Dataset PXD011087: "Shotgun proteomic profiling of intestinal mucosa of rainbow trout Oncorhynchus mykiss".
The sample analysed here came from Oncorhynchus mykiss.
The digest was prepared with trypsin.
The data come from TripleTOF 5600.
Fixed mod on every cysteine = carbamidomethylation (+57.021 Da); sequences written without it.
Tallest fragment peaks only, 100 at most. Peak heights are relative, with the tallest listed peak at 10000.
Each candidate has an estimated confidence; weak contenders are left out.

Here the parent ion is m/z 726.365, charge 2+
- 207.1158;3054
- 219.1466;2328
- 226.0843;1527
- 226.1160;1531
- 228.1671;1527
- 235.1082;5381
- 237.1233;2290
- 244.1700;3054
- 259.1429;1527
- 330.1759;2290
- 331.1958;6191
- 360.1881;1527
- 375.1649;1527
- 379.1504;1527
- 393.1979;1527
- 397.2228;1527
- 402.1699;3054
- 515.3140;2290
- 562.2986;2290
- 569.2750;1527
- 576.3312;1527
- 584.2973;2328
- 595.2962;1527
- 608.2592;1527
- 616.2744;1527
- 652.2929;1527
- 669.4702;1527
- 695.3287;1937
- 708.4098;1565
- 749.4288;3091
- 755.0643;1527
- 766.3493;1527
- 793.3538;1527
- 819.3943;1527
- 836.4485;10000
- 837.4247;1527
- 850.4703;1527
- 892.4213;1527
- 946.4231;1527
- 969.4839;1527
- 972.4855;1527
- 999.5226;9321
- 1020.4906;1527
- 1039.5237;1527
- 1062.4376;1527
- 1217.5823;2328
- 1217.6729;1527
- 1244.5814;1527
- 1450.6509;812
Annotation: [(244.1700, "y2"), (331.1958, "y3"), (515.3140, "y5"), (749.4288, "y7"), (836.4485, "y8"), (999.5226, "y9"), (235.1082, "b2"), (616.2744, "b5"), (207.1158, "a2")]
Ranked matches:
1) AYAFYSSFAISPK	99%
Modified residues: none
Cleavages seen: 7 of 12
Order not shown by the fragments: A1-Y2, A3-F4, S7-F8, A9-I10, P12-K13